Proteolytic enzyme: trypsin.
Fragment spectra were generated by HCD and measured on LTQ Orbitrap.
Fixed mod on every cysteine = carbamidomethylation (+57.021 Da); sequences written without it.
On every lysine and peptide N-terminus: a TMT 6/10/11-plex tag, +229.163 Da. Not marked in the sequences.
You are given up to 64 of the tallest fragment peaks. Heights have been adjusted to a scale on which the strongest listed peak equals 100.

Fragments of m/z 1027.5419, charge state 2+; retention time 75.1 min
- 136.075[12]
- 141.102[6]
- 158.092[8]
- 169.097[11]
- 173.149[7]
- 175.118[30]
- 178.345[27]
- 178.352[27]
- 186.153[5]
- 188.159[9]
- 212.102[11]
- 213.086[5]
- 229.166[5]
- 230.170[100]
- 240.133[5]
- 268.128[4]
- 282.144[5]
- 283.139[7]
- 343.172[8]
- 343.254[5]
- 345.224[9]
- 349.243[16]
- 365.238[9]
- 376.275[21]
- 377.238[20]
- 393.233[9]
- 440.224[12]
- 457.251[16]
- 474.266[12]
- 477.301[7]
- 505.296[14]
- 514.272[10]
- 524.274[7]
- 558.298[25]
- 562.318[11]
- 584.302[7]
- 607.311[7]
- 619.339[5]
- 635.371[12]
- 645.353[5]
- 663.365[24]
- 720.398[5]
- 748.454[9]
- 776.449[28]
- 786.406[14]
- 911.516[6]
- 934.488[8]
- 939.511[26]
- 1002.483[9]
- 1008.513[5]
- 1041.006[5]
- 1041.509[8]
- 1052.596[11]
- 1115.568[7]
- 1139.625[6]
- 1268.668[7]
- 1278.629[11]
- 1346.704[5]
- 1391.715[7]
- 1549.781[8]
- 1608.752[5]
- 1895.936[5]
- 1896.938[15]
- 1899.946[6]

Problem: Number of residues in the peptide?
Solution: 16 residues long.

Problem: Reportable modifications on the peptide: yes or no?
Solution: The answer is no.

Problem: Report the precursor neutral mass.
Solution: 2053.069 Da; that is (m/z − 1.00728) times 2.

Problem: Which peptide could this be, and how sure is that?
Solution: FQGTLYLSEVETPNAR
ID confidence: firm

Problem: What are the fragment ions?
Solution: 175.12 = y1 | 457.25 = y4 | 558.30 = y5 | 786.41 = y7 | 1002.48 = y9 | 1115.57 = y10 | 1278.63 = y11 | 1391.72 = y12 | 1549.78 = y14 | 377.24 = b1 | 505.30 = b2 | 562.32 = b3 | 663.37 = b4 | 776.45 = b5 | 939.51 = b6 | 1052.60 = b7 | 1139.63 = b8 | 1268.67 = b9 | 158.09 = y1-NH3 | 343.17 = y3-NH3 | 440.22 = y4-NH3 | 645.35 = b4-H2O | 349.24 = a1 | 477.30 = a2 | 635.37 = a4 | 748.45 = a5 | 911.52 = a6 | 212.10 = internal-PN | 283.14 = internal-PNA | 136.08 = imm Y | 230.17 = tag ion

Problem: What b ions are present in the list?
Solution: b1, b2, b3, b4, b5, b6, b7, b8 and b9.

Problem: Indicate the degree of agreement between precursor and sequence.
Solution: The calculated m/z comes out at 1027.5414, for an error of +0.5 ppm.